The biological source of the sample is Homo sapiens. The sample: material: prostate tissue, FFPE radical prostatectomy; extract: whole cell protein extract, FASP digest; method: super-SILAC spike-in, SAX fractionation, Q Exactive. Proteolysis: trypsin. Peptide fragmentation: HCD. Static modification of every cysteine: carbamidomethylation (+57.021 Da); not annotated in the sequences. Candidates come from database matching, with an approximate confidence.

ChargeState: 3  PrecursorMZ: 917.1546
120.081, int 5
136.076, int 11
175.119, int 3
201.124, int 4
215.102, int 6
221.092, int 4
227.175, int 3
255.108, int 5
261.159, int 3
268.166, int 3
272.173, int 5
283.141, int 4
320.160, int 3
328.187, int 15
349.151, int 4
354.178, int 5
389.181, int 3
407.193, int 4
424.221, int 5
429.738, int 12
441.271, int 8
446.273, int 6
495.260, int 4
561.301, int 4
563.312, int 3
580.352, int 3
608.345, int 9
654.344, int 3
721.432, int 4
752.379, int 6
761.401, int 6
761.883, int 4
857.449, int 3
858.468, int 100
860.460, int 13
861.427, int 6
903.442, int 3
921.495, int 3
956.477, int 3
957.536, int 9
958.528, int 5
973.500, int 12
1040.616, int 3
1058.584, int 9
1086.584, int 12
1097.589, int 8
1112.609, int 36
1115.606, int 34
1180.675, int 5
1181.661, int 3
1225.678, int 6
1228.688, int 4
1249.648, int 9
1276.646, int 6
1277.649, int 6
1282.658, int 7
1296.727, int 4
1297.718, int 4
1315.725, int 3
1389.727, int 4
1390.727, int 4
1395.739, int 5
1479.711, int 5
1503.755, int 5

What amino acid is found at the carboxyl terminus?
Arginine, symbol R.

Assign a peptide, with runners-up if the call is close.
YGVSPENIILYGQSIGTVPTVDLASR - near certain, 99%

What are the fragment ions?
136.08 -> imm Y, 175.12 -> y1, 201.12 -> internal SI, 215.10 -> internal VD, 221.09 -> b2, 227.18 -> internal II, 320.16 -> b3, 328.19 -> internal VDL, 349.15 -> internal YGQ, 389.18 -> b4-H2O, 407.19 -> b4, 429.74 -> y8²⁺, 446.27 -> y4, 561.30 -> y5, 858.47 -> y8, 956.48 -> b9-NH3, 957.54 -> y9, 973.50 -> b9, 1058.58 -> y10, 1086.58 -> b10, 1097.59 -> y11-H2O, 1115.61 -> y11, 1228.69 -> y12, 1249.65 -> b11, 1297.72 -> y13-H2O, 1315.73 -> y13, 1503.76 -> b14-H2O

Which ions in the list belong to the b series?
b2, b3, b4, b9, b10 and b11.